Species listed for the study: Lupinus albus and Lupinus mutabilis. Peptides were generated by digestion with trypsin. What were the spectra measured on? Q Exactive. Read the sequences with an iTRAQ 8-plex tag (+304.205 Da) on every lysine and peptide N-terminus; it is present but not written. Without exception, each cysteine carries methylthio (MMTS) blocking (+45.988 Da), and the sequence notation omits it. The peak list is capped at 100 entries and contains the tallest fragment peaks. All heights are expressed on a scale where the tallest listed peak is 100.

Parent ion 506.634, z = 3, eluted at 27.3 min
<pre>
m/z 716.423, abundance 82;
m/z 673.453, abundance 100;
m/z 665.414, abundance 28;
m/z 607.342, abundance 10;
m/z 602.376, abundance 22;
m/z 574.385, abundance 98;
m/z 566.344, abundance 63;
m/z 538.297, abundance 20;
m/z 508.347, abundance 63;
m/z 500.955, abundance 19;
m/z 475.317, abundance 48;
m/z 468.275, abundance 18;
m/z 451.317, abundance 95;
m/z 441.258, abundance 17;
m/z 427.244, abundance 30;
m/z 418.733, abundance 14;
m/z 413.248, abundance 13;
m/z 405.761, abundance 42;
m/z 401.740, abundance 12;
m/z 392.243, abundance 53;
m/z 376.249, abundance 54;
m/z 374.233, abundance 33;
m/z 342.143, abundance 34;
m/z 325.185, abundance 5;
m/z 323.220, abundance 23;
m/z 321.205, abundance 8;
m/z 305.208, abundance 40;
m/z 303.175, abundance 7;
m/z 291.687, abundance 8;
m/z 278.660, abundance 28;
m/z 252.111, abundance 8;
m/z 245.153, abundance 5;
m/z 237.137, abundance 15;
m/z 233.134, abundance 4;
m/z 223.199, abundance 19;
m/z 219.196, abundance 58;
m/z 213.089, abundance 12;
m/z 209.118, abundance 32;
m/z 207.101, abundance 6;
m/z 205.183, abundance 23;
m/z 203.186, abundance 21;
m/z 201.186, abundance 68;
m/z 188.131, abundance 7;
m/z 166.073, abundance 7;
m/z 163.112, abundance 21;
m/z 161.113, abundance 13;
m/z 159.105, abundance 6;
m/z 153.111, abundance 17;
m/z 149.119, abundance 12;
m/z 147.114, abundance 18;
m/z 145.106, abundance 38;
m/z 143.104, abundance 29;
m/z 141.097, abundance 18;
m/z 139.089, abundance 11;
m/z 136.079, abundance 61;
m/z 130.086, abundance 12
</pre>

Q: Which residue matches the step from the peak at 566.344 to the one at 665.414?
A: Spacing 99.070 -> valine (V), residue mass 99.068.

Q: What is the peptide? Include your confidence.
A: SPINHVDK 99%

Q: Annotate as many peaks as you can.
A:
| m/z | ion |
|---|---|
| 574.385 | a3 |
| 451.317 | y1 |
| 716.423 | b4 |
| 566.344 | y2 |
| 392.243 | b1 |
| 427.244 | b5 2+ |
| 665.414 | y3 |
| 602.376 | b3 |
| 500.955 | prec-NH3 3+ |
| 418.733 | b5-NH3 2+ |
| 401.740 | y4 2+ |
| 325.185 | internal PIN |